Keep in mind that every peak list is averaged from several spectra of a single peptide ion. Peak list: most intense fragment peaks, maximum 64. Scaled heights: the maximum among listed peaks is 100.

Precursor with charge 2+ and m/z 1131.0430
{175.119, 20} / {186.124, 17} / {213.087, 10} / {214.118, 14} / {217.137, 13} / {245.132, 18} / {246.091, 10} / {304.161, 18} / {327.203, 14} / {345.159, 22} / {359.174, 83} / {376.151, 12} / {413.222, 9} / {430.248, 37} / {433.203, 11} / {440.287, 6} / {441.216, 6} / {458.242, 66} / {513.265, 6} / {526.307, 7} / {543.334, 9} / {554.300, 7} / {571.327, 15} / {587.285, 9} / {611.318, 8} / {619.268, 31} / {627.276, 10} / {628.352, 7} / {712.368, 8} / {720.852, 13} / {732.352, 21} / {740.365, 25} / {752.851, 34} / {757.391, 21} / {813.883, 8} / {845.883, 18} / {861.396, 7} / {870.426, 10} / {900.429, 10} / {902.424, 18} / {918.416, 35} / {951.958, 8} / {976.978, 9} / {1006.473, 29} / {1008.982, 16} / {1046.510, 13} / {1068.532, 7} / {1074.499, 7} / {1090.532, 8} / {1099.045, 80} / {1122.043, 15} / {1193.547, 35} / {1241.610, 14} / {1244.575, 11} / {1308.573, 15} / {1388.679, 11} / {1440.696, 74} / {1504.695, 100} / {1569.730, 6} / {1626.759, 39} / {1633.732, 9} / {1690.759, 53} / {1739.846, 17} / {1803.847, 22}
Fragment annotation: {"y13": 1504.695, "b3": 359.174, "prec-64^2+": 1099.045, "y13-64": 1440.696, "b4": 458.242, "y15": 1690.759, "y15-64": 1626.759, "a4": 430.248, "y10": 1193.547, "y8": 918.416, "y13^2+": 752.851, "y5": 619.268, "b7-17": 740.365, "MNV internal": 345.159, "y16": 1803.847, "y6": 732.352, "b7": 757.391, "y1": 175.119, "y2": 304.161, "y16^2+": 902.424, "y15^2+": 845.883, "b2": 245.132, "y16-64": 1739.846, "KG internal": 186.124, "y18^2+": 1008.982, "y11": 1308.573, "b5": 571.327, "prec-18^2+": 1122.043, "NVL internal": 327.203, "NV internal": 214.118, "y13-64^2+": 720.852, "y9": 1046.510, "a2": 217.137, "y11-64": 1244.575, "y3": 433.203, "MN internal": 246.091, "y16-64^2+": 870.426, "PVDM(+15.99)K internal": 587.285, "y14": 1633.732, "a5": 543.334, "y18-64^2+": 976.978, "b6-17": 611.318, "y15-64^2+": 813.883, "y17^2+": 951.958, "b5-17": 554.300, "b10": 1068.532, "y7": 861.396, "b6": 628.352, "y19^2+": 1074.499, "y14-64": 1569.730, "b4-17": 441.216}
Sequences that fit: {"IMNVLGEPVDM(+15.99)KGEIGEEER": "confident, 99%"}
Formula: C94H157N25O35S2 | Calculated monoisotopic mass: 2260.0715 Da | Intensity explained: 89% | Backbone bonds with an ion: 17 of 19 | Species: Escherichia coli | Residues whose order the peaks leave open: P8-V9, G16-E17

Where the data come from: The origin of the sample is Escherichia coli. Fragmentation by HCD.